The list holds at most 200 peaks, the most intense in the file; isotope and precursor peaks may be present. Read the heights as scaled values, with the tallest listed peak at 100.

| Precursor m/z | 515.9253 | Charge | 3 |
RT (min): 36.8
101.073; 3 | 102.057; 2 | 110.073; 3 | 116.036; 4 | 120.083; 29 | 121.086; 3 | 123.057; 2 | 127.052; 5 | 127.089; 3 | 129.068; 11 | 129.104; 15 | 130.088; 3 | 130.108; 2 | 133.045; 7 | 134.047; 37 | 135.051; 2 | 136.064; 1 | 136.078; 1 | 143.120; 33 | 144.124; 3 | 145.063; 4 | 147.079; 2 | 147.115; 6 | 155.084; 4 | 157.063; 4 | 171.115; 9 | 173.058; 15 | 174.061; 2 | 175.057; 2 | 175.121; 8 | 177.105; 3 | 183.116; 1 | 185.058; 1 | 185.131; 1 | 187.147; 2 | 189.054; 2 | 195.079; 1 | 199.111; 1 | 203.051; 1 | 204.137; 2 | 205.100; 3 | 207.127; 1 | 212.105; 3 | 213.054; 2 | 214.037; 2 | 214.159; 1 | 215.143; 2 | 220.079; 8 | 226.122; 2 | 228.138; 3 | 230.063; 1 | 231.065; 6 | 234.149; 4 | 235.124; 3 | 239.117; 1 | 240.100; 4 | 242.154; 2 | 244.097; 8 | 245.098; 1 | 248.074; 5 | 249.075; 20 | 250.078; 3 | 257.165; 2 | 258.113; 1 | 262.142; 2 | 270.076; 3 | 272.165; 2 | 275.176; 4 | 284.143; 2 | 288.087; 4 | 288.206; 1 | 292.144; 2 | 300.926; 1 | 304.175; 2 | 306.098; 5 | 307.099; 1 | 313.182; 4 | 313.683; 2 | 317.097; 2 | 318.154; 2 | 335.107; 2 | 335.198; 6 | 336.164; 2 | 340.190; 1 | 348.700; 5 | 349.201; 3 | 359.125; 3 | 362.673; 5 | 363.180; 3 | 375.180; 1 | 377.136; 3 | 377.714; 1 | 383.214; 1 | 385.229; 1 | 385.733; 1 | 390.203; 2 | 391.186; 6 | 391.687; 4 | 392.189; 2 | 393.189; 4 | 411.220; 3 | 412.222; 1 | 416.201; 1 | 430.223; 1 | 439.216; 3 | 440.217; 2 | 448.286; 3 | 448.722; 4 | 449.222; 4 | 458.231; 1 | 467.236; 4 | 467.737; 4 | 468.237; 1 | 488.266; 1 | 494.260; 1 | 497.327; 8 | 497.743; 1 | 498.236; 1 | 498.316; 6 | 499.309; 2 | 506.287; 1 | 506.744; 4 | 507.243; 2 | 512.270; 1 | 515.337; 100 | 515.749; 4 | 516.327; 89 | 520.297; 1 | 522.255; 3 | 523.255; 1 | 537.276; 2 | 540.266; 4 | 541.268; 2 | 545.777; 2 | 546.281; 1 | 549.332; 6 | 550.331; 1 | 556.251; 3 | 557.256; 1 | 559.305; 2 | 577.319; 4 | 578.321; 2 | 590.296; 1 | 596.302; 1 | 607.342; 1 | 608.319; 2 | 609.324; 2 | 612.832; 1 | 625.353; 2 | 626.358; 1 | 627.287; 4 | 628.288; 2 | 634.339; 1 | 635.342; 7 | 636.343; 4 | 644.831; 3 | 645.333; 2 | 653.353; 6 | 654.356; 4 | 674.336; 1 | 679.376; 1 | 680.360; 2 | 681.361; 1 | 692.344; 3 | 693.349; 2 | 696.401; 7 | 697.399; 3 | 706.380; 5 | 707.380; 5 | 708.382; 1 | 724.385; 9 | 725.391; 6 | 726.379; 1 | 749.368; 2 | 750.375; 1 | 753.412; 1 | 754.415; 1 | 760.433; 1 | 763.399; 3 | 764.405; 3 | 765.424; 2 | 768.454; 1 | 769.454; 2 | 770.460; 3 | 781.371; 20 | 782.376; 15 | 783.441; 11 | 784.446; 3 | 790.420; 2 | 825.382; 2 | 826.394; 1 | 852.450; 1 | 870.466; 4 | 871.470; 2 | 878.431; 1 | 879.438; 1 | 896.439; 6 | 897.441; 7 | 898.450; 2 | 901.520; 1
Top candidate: EQPTHVM(+15.99)VAFDAGK
Match probability: 90%
Molecular formula: C67H104N18O22S; Precursor error: +16.0 ppm; Explained intensity: 13%; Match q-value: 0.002; Protein match: DNA polymerase I (polA, A0A1D2LXK9); Species: Brochothrix thermosphacta; Order taken from the database: E1-Q2, H5-V6
What each peak is:
101.073 imm(Q)
102.057 a1
110.073 imm(H)
120.083 imm(F)
121.086 imm(F) isotope
129.104 y1-H2O
130.088 y1-NH3
130.108 y1-H2O isotope
147.115 y1
204.137 y2
240.100 b2-H2O
257.165 y3-H2O
258.113 b2
275.176 y3
390.203 y4
430.223 y12+++
537.276 y5
545.777 y10++
546.281 y10++ isotope
590.296 y6-H2O
596.302 y11++
608.319 y6
612.832 y12-CH4SO++
627.287 b11-H2O++
644.831 y12++
645.333 y12++ isotope
674.336 b6-H2O
692.344 b6
693.349 b6 isotope
707.380 y7
708.382 y7 isotope
790.420 y8-CH4SO

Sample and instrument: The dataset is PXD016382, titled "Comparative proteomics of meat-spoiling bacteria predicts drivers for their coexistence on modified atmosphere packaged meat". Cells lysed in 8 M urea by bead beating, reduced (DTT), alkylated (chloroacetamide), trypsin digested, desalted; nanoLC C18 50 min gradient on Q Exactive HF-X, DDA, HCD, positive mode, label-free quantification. Experimental condition: material: bacterial cells; medium: meat simulation medium; time: exponential growth phase. Digestion of the proteins employed trypsin. The measurements used Q Exactive HF-X as the mass spectrometer and HCD for fragmentation.